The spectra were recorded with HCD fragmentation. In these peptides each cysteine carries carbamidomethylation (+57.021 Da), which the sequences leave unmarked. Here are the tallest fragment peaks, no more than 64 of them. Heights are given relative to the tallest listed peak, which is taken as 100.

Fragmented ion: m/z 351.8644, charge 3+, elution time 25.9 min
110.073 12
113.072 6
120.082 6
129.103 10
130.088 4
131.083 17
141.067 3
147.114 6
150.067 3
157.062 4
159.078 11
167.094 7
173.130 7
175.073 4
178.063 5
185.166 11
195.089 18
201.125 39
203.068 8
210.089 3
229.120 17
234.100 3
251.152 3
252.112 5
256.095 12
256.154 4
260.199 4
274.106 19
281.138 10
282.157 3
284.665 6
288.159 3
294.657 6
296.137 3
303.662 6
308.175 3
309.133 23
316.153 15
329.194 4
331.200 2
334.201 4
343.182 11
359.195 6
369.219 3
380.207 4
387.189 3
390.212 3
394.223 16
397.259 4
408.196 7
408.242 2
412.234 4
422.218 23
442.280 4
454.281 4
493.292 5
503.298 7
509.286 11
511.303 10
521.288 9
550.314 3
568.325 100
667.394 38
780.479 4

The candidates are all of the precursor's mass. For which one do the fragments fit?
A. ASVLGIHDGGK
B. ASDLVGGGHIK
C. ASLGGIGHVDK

ASDLVGGGHIK (B). How many b and y ions does each candidate match? 3 for A, 14 for B and 2 for C.

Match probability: 99%
Fragment annotation:
* 147.114 = y1
* 260.199 = y2
* 397.259 = y3
* 454.281 = y4
* 511.303 = y5
* 256.154 = y5 2+
* 568.325 = y6
* 284.665 = y6 2+
* 667.394 = y7
* 334.201 = y7 2+
* 780.479 = y8
* 159.078 = b2
* 274.106 = b3
* 387.189 = b4
* 129.103 = y1-H2O
* 130.088 = y1-NH3
* 141.067 = b2-H2O
* 256.095 = b3-H2O
* 131.083 = a2
* 359.195 = a4
* 167.094 = int GH-CO
* 175.073 = int SD-CO
* 195.089 = int GH
* 201.125 = int DL-CO
* 203.068 = int SD
* 229.120 = int DL
* 251.152 = int HI
* 252.112 = int GGH
* 308.175 = int GHI
* 309.133 = int GGGH
* 316.153 = int SDL
* 110.073 = immonium H